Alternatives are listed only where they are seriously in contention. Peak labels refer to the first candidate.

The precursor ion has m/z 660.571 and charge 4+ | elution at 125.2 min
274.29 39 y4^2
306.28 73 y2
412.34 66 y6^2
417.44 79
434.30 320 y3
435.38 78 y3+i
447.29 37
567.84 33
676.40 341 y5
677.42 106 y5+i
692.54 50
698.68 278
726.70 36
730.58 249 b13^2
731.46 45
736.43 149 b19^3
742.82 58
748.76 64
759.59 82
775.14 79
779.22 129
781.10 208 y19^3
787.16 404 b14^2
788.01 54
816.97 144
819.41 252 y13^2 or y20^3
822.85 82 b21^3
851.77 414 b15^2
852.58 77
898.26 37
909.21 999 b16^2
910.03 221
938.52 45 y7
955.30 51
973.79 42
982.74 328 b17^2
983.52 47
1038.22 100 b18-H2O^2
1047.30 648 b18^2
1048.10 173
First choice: ALDPHSSFFSRDVLEDFEIQMR
Certainty: 0.99
Other contenders: none
Modified residues: none
Molecular formula: C117H175N31O37S
Monoisotopic mass: 2638.2486 Da
Bond coverage: 10 of 21
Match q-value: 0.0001
Residues whose order the peaks leave open: A1-D3, P4-V13

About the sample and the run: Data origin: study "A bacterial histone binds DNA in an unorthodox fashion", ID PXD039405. Conditions of this sample: organism: Bdellovibrio bacteriovorus; material: cells; extract: sucrose gradient top fraction (soluble cytosolic proteins); method: LTQ Orbitrap Velos, CID, 120 min stepped gradient. Enzyme used for proteolysis: trypsin. These are CID spectra. Fragments were measured at unit resolution, so match them within 0.5 m/z.